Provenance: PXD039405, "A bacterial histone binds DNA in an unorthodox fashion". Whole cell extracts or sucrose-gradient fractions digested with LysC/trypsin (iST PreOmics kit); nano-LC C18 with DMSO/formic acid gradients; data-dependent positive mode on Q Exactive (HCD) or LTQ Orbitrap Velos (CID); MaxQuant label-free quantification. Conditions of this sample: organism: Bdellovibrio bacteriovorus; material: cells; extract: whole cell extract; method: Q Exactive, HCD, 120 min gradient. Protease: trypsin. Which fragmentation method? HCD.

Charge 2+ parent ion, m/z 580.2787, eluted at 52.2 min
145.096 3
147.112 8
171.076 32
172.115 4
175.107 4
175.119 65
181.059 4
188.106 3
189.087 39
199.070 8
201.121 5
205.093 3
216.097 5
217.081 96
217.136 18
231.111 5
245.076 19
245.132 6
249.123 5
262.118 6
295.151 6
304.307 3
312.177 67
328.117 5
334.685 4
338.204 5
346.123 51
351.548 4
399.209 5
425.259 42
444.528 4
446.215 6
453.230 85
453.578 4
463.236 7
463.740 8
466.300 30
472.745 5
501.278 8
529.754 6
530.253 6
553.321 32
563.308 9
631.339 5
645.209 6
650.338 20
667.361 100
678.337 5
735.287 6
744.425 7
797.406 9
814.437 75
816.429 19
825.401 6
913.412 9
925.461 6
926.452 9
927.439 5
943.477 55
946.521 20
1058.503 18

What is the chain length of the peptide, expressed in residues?
Peptide length = 9 residues.

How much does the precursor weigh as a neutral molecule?
1158.543 Da, i.e. (m/z − 1.00728) × 2.

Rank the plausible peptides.
TDEFNQLHR
Reliability: near certain, 99%

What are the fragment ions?
y1 175.12; a2 189.09; b2-H2O 199.07; b2 217.08; int DE 245.08; int FN 262.12; y2-NH3 295.15; y2 312.18; b3-H2O 328.12; b3 346.12; y6-NH3++ 399.21; y3 425.26; y7-H2O++ 463.24; y8++ 529.75; y8++ M+1 530.25; y4 553.32; y5-NH3 650.34; y5 667.36; b6 735.29; y6-NH3 797.41; y6 814.44; y7-H2O 925.46; y7-NH3 926.45; y7 943.48; y8 1058.50

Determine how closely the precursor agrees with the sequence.
The deviation from the calculated m/z of 580.2782 is +0.9 ppm.

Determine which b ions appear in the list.
b2, b3 and b6.

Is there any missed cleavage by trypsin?
Missed cleavages: none.

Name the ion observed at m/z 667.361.
m/z 667.361 represents y5, namely the last 5 residues (NQLHR), charge 1+.